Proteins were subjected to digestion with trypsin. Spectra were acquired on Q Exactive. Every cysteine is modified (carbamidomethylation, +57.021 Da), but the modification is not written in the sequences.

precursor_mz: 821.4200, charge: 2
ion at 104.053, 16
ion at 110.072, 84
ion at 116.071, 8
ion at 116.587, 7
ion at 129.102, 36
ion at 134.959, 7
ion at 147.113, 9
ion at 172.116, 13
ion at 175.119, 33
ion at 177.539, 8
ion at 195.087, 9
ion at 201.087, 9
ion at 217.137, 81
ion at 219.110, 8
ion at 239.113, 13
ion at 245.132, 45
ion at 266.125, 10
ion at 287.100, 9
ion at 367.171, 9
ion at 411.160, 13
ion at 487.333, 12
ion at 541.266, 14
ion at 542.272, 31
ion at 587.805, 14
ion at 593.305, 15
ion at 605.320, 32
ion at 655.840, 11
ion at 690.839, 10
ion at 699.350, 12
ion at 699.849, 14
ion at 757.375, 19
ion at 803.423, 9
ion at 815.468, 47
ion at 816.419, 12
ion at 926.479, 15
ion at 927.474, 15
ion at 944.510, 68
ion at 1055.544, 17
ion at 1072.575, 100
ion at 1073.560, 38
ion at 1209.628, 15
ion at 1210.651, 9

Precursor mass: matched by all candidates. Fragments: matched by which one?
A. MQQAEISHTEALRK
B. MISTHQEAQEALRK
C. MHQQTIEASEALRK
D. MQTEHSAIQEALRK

Selected: B, MISTHQEAQEALRK. A count of matched b and y ions gives 2 for A, 10 for B, 2 for C and 2 for D.

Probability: 99%
Marked peaks: 104.053 imm(M), 110.072 imm(H), 129.102 y1-H2O, 147.113 y1, 201.087 EA internal, 217.137 a2, 239.113 TH internal, 245.132 b2, 266.125 HQ internal, 367.171 THQ internal, 487.333 y4, 605.320 y10 2+, 655.840 y11 2+, 690.839 y12-NH3 2+, 699.350 y12 2+, 699.849 y12 2+ M+1, 815.468 y7, 927.474 y8-NH3, 944.510 y8, 1055.544 y9-NH3, 1072.575 y9, 1209.628 y10